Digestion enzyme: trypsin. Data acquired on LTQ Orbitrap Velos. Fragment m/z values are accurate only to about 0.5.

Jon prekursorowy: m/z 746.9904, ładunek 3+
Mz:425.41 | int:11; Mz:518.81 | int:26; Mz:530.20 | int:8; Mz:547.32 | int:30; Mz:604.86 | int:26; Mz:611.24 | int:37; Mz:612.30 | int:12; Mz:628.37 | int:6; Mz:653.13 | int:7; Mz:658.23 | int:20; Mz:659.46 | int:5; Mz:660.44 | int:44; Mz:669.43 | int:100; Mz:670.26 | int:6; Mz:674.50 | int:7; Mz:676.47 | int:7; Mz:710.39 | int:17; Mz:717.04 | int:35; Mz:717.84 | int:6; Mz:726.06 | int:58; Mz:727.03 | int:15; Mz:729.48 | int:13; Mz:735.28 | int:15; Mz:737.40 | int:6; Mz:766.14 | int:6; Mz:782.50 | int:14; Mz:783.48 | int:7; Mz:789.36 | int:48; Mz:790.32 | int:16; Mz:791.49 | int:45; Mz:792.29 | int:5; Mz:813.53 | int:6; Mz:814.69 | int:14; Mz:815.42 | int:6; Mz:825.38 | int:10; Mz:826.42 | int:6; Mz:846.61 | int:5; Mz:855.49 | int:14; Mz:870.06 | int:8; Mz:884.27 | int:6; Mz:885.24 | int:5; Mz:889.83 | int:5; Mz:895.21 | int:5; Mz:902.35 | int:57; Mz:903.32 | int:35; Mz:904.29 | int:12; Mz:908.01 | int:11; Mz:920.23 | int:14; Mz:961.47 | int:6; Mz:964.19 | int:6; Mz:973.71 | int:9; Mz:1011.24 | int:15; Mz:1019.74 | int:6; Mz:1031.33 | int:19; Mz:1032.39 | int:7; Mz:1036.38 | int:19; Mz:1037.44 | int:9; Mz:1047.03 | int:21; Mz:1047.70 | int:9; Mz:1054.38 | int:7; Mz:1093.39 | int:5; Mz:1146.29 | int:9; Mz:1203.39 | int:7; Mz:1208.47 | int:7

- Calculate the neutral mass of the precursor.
  By the relation M = (m/z − 1.00728) × 3, M is 2237.949 Da.

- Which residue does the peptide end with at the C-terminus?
  Lysine [K].

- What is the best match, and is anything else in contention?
  1. AEAEEQMIEDGPNDVGEMFK | very strong, 99%

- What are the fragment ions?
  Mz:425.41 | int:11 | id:y3; Mz:518.81 | int:26 | id:y9++; Mz:530.20 | int:8 | id:b5; Mz:547.32 | int:30 | id:y10++; Mz:604.86 | int:26 | id:y11++; Mz:611.24 | int:37 | id:y5; Mz:612.30 | int:12 | id:y5 isotope; Mz:628.37 | int:6 | id:n/a; Mz:653.13 | int:7 | id:n/a; Mz:658.23 | int:20 | id:b6; Mz:659.46 | int:5 | id:n/a; Mz:660.44 | int:44 | id:y12-H2O++; Mz:669.43 | int:100 | id:y12++; Mz:670.26 | int:6 | id:n/a; Mz:674.50 | int:7 | id:n/a; Mz:676.47 | int:7 | id:n/a; Mz:710.39 | int:17 | id:y6; Mz:717.04 | int:35 | id:n/a; Mz:717.84 | int:6 | id:n/a; Mz:726.06 | int:58 | id:y13++; Mz:727.03 | int:15 | id:n/a; Mz:729.48 | int:13 | id:n/a; Mz:735.28 | int:15 | id:n/a; Mz:737.40 | int:6 | id:n/a; Mz:766.14 | int:6 | id:n/a; Mz:782.50 | int:14 | id:y14-H2O++; Mz:783.48 | int:7 | id:n/a; Mz:789.36 | int:48 | id:b7; Mz:790.32 | int:16 | id:b7 isotope; Mz:791.49 | int:45 | id:y14++; Mz:792.29 | int:5 | id:n/a; Mz:813.53 | int:6 | id:n/a; Mz:814.69 | int:14 | id:b15++; Mz:815.42 | int:6 | id:n/a; Mz:825.38 | int:10 | id:y7; Mz:826.42 | int:6 | id:y7 isotope; Mz:846.61 | int:5 | id:n/a; Mz:855.49 | int:14 | id:y15++; Mz:870.06 | int:8 | id:n/a; Mz:884.27 | int:6 | id:b8-H2O; Mz:885.24 | int:5 | id:n/a; Mz:889.83 | int:5 | id:n/a; Mz:895.21 | int:5 | id:n/a; Mz:902.35 | int:57 | id:b8; Mz:903.32 | int:35 | id:b8 isotope; Mz:904.29 | int:12 | id:n/a; Mz:908.01 | int:11 | id:b17++; Mz:920.23 | int:14 | id:y16++; Mz:961.47 | int:6 | id:n/a; Mz:964.19 | int:6 | id:n/a; Mz:973.71 | int:9 | id:b18++; Mz:1011.24 | int:15 | id:n/a; Mz:1019.74 | int:6 | id:n/a; Mz:1031.33 | int:19 | id:b9; Mz:1032.39 | int:7 | id:b9 isotope; Mz:1036.38 | int:19 | id:y9; Mz:1037.44 | int:9 | id:y9 isotope; Mz:1047.03 | int:21 | id:b19++; Mz:1047.70 | int:9 | id:n/a; Mz:1054.38 | int:7 | id:n/a; Mz:1093.39 | int:5 | id:y10; Mz:1146.29 | int:9 | id:b10; Mz:1203.39 | int:7 | id:b11; Mz:1208.47 | int:7 | id:y11

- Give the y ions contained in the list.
  y3, y5, y6, y7, y9, y10, y11, y12, y13, y14, y15 and y16.